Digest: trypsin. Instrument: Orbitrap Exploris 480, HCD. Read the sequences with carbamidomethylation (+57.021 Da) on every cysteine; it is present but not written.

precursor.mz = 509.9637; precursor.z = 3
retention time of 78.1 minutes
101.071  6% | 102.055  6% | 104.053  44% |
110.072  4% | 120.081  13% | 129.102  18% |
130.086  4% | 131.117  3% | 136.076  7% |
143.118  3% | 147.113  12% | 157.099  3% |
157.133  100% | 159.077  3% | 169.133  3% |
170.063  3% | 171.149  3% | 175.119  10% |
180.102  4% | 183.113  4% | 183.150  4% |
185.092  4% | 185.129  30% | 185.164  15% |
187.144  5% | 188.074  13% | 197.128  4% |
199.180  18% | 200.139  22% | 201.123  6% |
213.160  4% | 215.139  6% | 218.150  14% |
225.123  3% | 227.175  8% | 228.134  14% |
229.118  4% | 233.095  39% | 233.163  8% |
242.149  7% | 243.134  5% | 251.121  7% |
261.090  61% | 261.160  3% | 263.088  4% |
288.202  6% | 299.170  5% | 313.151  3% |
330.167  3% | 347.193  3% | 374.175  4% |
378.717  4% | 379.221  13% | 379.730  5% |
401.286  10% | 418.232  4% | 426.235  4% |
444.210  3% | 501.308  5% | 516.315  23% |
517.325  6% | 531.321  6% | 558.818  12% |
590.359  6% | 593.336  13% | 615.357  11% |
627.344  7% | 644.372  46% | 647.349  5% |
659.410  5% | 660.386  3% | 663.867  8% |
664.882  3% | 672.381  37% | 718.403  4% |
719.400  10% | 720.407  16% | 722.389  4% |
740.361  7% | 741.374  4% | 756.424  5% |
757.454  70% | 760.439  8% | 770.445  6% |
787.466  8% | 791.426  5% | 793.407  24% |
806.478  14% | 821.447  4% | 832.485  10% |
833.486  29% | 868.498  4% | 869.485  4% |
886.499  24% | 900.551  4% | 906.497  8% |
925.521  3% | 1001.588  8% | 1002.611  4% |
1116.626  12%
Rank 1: AINLDTIQKLAEAK (confident)
Molecular formula: C67H118N18O22; Calculated mass: 1526.8668 Da; Precursor mass error: +1.6 ppm; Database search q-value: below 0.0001; Precursor neutral mass: 1526.869 Da; Residues whose order the peaks leave open: A1-I2, K9-L10
Fragment annotation: 147.113 y1 +K | 218.150 y2 +A | 347.193 y3 +E | 418.232 y4 +A | 659.410 y6 +KL | 787.466 y7 +Q | 900.551 y8 +I | 1001.588 y9 +T | 501.308 y9 2+ | 1116.626 y10 +D | 558.818 y10 2+ | 615.357 y11 2+ +L | 672.381 y12 2+ +N | 185.129 b2 +AI | 299.170 b3 +N | 129.102 y1-H2O | 130.086 y1-NH3 | 200.139 y2-H2O | 201.123 y2-NH3 | 330.167 y3-NH3 | 770.445 y7-NH3 | 663.867 y12-NH3 2+ | 720.407 y13-NH3 2+ | 647.349 b12-NH3 2+ | 157.133 a2 | 444.210 internal NLDT | 101.071 immonium Q | 102.055 immonium E
Probably mixed in: MEIQDILR (2+, m/z 509.27): 175.119 y1 | 261.090 b2 | 288.202 y2 | 374.175 b3 | 401.286 y3 | 516.315 y4 | 644.372 y5 | 757.454 y6 | 886.499 y7